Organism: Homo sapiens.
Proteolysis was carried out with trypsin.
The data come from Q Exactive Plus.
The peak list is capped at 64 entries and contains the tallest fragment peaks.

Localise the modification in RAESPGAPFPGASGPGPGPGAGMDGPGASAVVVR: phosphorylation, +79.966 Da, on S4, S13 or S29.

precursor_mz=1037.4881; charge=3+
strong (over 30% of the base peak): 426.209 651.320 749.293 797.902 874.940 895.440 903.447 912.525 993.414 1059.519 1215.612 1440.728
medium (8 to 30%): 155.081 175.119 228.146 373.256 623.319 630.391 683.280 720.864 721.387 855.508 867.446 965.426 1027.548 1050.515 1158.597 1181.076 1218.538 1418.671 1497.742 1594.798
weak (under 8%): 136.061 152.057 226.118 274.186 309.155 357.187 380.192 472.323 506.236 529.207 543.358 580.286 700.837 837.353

Modified at S4: RAES[Phospho]PGAPFPGASGPGPGPGAGMDGPGASAVVVR. Take b7 at 749.293, b9 at 993.414 and y25++ at 1059.519: this evidence fits S4 and not S13. A fit to y18++ at 797.902, y20++ at 874.940 and y10 at 912.525 is obtained with S4 and not with S29.

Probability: 0.99
Marked peaks:
- y10, 912.525
- y18++, 797.902
- y20++, 874.940
- y25++, 1059.519
- y13, 1215.612
- b4-H3PO4, 426.209
- b9, 993.414
- b7, 749.293
- y16, 1440.728
- b7-H3PO4, 651.320
- b9-H3PO4, 895.440
- y21++, 903.447
- y16++, 720.864
- y11, 1027.548
- y18, 1594.798
- y9, 855.508
- y25-H2O++, 1050.515
- y6, 630.391
- y1, 175.119
- b16-H3PO4, 1418.671
- y12, 1158.597
- y17, 1497.742
- b12, 1218.538
- b2, 228.146
- y3, 373.256
- a9, 965.426
- internal PG, 155.081
- internal PGA, 226.118
- y2, 274.186
- b3, 357.187
- internal PGPGA, 380.192
- b6-H3PO4, 580.286
- internal GPGP, 309.155
- internal PGAGMD, 529.207
- y5, 543.358
- y4, 472.323